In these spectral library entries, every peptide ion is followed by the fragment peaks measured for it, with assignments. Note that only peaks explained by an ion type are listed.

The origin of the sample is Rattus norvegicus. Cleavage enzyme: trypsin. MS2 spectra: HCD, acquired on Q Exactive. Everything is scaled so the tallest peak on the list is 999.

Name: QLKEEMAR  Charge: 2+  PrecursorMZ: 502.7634
158.092=26 = y1-NH3,
175.118=244 = y1,
214.154=204 = a2,
224.138=243 = b2-H2O,
229.129=35 = y2-NH3,
242.186=22 = int LK,
246.156=60 = y2,
352.231=23 = b3-H2O,
360.169=29 = y3-NH3,
373.677=91 = y6-NH3^2,
377.194=194 = y3,
382.190=204 = y6^2,
482.261=121 = b4-NH3,
488.226=23 = y4-H2O,
493.756=838 = precursor-H2O^2,
494.253=999 = precursor-NH3^2,
506.237=444 = y4,
617.265=109 = y5-H2O,
635.278=808 = y5,
746.349=65 = y6-NH3,
763.372=844 = y6,
876.456=76 = y7
Estimated confidence: firm, 99%